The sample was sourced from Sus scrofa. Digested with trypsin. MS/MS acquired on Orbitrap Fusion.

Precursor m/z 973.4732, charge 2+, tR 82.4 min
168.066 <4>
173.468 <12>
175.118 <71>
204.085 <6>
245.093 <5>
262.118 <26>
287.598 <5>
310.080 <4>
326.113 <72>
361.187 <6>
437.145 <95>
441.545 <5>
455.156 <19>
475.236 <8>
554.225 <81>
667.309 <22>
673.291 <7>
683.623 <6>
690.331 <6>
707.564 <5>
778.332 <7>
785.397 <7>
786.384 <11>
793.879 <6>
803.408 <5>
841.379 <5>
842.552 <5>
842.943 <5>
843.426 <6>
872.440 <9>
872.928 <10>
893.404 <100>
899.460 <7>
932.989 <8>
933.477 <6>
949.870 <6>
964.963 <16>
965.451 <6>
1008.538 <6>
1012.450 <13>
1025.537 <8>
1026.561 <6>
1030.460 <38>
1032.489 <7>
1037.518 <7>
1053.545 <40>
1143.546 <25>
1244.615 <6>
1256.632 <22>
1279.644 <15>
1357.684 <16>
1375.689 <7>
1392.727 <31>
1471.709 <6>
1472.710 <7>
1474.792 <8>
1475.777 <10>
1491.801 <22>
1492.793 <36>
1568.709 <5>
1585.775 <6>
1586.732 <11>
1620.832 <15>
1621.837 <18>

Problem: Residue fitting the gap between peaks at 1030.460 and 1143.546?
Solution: The observed gap, 113.086, agrees with the residue mass of leucine or isoleucine (L/I), 113.084.

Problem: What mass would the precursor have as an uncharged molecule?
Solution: 1944.932 Da, where the mass equals 2 times (m/z − 1.00728).

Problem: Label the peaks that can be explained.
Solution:
175.118  y(1)
245.093  b(2)-NH3
262.118  b(2)
326.113  y(2)
361.187  b(3)
437.145  y(3)-H2O
455.156  y(3)
475.236  b(4)
554.225  y(4)
667.309  y(5)
673.291  b(6)-NH3
690.331  b(6)
778.332  y(6)-H2O
785.397  b(7)-H2O
786.384  b(7)-NH3
803.408  b(7)
893.404  y(7)
899.460  b(8)-NH3
964.963  parent-NH3 2+
1012.450  y(8)-H2O
1030.460  y(8)
1053.545  b(9)
1143.546  y(9)
1256.632  y(10)
1279.644  b(11)
1357.684  y(11)
1375.689  b(12)-NH3
1392.727  b(12)
1471.709  y(12)
1472.710  y(12) 13C
1474.792  b(13)-NH3
1491.801  b(13)
1492.793  b(13) 13C
1585.775  y(13)
1620.832  b(14)
1621.837  b(14) 13C

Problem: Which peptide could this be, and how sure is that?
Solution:
1) FNVNNTILHPEIVEC(+47.98)R, probability 90%

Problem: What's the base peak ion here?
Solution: The annotation at m/z 893.404 is y(7), which stands for the last 7 residues (PEIVECR), charge 1+.

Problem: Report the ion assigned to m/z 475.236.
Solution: m/z 475.236 corresponds to b(4), i.e. the first 4 residues (FNVN), charge 1+.

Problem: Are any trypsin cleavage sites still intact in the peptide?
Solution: Missed sites: 0.

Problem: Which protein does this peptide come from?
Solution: Xaa-Pro dipeptidase (PEPD, A0A8D0NEP1), residues 169 to 184 (not unique: other genes encoding it, 3).